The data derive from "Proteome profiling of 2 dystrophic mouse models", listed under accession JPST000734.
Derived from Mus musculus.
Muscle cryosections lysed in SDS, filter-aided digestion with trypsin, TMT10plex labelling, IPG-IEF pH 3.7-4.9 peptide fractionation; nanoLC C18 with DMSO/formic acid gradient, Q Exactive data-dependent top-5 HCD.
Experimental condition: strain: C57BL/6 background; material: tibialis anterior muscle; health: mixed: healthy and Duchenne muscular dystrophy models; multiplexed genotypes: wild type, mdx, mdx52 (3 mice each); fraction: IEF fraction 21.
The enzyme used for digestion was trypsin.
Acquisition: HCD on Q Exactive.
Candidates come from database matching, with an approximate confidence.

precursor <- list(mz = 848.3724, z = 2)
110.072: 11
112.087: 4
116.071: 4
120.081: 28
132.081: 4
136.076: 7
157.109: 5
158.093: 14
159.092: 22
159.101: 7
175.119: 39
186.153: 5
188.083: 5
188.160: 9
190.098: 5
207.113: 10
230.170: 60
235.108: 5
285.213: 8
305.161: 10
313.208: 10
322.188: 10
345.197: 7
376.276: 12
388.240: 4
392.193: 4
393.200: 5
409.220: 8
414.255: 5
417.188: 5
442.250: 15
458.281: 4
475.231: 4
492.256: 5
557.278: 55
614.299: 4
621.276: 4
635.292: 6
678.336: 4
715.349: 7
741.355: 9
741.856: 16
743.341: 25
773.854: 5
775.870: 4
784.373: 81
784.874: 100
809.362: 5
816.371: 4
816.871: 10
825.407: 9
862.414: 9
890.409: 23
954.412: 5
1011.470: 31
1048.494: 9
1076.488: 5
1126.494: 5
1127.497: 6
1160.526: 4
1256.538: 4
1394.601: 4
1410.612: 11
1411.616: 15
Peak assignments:
112.087 imm R-NH3
120.081 imm F
157.109 y1-H2O
158.093 y1-NH3
159.092 imm W
175.119 y1
230.170 intact tag
305.161 y2-NH3
322.188 y2
392.193 y3-NH3
409.220 y3
442.250 b2-CH4SO
492.256 y4-CH4SO
557.278 b3-CH4SO
614.299 b4-CH4SO
621.276 b3
678.336 y5-CH4SO
743.341 b5-CH4SO
816.371 precursor-CH4SO^2
825.407 y6-CH4SO
890.409 b6-CH4SO
954.412 b6
1011.470 y8-CH4SO
1076.488 b7-CH4SO
1126.494 y9-CH4SO
1127.497 y9-CH4SO+i
Call: (tmt)-M(ox)EDGEFWM(ox)SFR
Posterior probability: 98%
Chemical formula: C72[13C]4H107N16[15N]O23S2
Share of listed intensity explained: 48%
Cleavages seen: 5 of 10
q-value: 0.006
Protein: Calpain-1 catalytic subunit (Capn1, O35350)
Protein positions: 329-339
Taxon: Mus musculus
Neutral mass: 1694.730 Da
Order not fixed by the main ion series: M1-D3, G4-F6, W7-M8